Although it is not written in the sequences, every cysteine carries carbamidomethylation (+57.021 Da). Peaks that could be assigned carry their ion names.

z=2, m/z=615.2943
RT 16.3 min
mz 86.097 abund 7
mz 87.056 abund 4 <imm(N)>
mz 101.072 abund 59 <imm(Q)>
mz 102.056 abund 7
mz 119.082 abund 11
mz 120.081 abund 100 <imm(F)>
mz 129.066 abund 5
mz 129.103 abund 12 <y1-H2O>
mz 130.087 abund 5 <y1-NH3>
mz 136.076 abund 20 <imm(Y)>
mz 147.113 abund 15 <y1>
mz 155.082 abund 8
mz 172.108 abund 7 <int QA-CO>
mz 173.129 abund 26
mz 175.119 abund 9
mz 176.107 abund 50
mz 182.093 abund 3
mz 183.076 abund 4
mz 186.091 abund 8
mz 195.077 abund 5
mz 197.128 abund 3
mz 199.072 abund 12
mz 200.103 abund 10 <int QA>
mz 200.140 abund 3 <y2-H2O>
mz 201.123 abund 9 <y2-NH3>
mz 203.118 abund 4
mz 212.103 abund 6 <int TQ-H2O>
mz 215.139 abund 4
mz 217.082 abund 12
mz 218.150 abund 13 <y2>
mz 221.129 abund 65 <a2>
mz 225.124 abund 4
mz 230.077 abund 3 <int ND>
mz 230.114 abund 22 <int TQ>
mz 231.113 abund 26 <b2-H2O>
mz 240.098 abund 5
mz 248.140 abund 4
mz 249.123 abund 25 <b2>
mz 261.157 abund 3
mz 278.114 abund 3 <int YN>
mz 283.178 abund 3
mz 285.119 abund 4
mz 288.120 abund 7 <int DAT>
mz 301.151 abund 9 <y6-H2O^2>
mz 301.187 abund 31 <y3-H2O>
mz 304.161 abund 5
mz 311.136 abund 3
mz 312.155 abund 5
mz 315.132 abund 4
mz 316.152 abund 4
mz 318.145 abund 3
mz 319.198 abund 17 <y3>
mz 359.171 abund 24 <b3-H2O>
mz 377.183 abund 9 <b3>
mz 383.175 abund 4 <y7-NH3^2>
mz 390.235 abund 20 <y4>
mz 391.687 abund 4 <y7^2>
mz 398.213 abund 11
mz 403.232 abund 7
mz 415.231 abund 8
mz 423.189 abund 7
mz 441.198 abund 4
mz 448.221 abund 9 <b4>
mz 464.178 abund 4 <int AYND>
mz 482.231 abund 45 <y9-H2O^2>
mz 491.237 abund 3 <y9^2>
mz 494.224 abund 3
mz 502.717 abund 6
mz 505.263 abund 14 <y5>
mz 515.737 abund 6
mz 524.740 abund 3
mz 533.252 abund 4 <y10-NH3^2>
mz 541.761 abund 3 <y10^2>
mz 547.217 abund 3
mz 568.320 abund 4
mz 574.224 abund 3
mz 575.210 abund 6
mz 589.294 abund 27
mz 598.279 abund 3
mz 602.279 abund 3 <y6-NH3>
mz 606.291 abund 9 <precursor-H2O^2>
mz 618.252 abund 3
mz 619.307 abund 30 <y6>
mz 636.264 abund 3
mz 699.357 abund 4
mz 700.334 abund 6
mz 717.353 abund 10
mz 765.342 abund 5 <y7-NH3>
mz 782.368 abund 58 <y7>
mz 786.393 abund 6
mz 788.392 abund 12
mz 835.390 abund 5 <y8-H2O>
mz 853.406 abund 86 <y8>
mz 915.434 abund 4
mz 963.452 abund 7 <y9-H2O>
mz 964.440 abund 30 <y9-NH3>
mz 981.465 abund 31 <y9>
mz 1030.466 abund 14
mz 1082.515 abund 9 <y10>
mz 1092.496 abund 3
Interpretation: FTQAYNDATAK [0.99]
Chemical formula: C54H80N14O19 | Matched intensity: 69% | Cleavages seen: 10 of 10 | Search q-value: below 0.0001 | Precursor neutral mass: 1228.574 Da | Order not shown by the fragments: none

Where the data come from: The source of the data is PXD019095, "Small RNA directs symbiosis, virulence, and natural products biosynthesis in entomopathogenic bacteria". The sample was prepared from Photorhabdus laumondii. For digestion, trypsin was used. Instrument = Q Exactive.